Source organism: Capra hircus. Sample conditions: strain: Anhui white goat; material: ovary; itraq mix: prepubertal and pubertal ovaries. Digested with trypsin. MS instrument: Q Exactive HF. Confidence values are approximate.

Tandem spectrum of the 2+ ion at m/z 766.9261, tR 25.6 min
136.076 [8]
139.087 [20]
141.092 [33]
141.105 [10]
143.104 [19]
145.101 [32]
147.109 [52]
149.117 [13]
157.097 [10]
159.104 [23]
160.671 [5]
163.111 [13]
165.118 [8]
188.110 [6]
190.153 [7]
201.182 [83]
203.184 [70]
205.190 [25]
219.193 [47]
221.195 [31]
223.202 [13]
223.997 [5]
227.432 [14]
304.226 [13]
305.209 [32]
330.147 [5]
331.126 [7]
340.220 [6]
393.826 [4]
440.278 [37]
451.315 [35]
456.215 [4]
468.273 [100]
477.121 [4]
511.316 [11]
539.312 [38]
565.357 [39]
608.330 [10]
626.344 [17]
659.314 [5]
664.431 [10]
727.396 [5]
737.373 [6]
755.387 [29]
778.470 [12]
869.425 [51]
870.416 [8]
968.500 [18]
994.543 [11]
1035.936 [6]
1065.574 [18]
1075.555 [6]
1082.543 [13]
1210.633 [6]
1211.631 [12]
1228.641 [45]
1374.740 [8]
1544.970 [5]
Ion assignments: 136.08 immonium Y | 305.21 tag ion | 331.13 internal-SEN | 440.28 a(1) | 451.32 y(1) | 468.27 b(1) | 511.32 a(2) | 539.31 b(2) | 565.36 y(2) | 608.33 b(3)-H2O | 626.34 b(3) | 664.43 y(3) | 737.37 b(4)-H2O | 755.39 b(4) | 778.47 y(4) | 869.43 b(5) | 968.50 b(6) | 994.54 y(6) | 1065.57 y(7) | 1082.54 b(7)
Candidate sequences:
- (itraq8)-YASENVNK(itraq8) (prob. 99%)
PTMs: an iTRAQ 8-plex tag on the N-terminus and an iTRAQ 8-plex tag on K8
Theoretical neutral mass: 1531.8456 Da
Mass error: -5.2 ppm
Explained intensity: 42%
Neutral mass: 1531.838 Da